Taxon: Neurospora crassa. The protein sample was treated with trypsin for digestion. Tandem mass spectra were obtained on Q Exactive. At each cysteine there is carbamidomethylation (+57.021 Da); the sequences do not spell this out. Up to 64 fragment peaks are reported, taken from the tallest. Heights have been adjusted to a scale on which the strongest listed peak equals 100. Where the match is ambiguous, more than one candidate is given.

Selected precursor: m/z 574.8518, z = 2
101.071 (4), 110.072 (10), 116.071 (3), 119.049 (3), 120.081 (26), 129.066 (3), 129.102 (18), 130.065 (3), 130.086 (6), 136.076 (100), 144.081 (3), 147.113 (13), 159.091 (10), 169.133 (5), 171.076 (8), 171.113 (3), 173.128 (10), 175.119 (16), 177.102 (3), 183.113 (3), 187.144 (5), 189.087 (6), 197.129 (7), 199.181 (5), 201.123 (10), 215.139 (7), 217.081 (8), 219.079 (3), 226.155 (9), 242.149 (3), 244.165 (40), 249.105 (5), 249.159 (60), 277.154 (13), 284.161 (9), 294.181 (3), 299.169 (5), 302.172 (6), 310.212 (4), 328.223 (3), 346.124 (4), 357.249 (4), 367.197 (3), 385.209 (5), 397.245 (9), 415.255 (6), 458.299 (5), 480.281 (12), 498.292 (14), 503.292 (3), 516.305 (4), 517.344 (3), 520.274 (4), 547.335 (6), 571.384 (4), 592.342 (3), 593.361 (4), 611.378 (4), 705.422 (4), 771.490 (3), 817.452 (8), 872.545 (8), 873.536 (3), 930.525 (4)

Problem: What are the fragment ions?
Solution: 147.113: y1 +K, 244.165: y2 +P, 357.249: y3 +I, 458.299: y4 +T, 571.384: y5 +I, 771.490: y7 +SL, 872.545: y8 +T, 277.154: b2 +YL, 129.102: y1-H2O, 130.086: y1-NH3, 226.155: y2-H2O, 249.159: a2, 171.076: TS-H2O internal, 173.128: SL-CO internal, 183.113: SL-H2O internal, 187.144: LT-CO internal, 189.087: TS internal, 197.129: LT-H2O internal, 201.123: SL internal, 215.139: LT internal, 284.161: LTS-H2O internal, 302.172: LTS internal, 310.212: LIT-H2O internal, 328.223: LIT internal, 415.255: LTSL internal, 136.076: imm(Y)

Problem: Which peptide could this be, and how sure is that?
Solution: YLTSLITIPK - 0.99

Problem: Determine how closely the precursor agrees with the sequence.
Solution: Taking 574.8499 as the calculated m/z, the error equals +3.3 ppm.